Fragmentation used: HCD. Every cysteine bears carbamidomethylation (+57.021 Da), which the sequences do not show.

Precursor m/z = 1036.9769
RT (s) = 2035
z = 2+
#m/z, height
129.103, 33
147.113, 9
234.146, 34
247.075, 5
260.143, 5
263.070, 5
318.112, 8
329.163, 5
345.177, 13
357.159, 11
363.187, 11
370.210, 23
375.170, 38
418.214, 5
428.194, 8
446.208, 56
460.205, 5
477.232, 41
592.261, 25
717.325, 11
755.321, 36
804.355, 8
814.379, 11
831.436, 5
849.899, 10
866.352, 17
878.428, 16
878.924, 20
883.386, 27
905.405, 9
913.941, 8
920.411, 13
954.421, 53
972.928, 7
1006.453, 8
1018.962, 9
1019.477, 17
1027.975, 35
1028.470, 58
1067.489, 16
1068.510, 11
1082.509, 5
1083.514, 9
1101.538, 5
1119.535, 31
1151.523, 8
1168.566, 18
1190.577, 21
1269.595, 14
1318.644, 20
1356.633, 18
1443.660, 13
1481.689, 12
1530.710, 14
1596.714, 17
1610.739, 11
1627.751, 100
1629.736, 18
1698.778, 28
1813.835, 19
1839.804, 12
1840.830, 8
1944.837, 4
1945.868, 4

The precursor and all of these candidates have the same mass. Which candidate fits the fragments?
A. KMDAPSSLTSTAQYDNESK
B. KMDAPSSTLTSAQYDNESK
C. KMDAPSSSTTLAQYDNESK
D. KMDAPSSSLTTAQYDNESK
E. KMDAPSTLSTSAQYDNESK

C.

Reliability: 99%
Peaks accounted for: 1627.75 is y15, 1028.47 is prec-NH3++, 446.21 is b4, 954.42 is y8, 477.23 is y4, 375.17 is b3, 755.32 is y6, 1027.98 is prec-H2O++, 234.15 is y2, 129.10 is y1-H2O, 1119.54 is b11, 1698.78 is y16, 883.39 is y7, 592.26 is y5, 1190.58 is b12, 1318.64 is b13, 1813.84 is y17, 1168.57 is y10, 1356.63 is y12, 1596.71 is b15, 866.35 is y7-NH3, 1067.49 is y9, 1269.60 is y11, 1530.71 is y14, 1443.66 is y13, 920.41 is b17++, 345.18 is y3-H2O, 1839.80 is b17, 1481.69 is b14, 1610.74 is y15-NH3, 357.16 is b3-H2O, 814.38 is y15++, 363.19 is y3, 717.33 is b7, 849.90 is y16++, 147.11 is y1, 905.41 is b9, 1006.45 is b10, 318.11 is internal-MDA, 804.36 is b8, 428.19 is b4-H2O, 1151.52 is y10-NH3, 972.93 is y18++, 247.08 is internal-MD, 418.21 is a4, 260.14 is b2, 1101.54 is b11-H2O, 460.21 is y4-NH3, 1944.84 is y18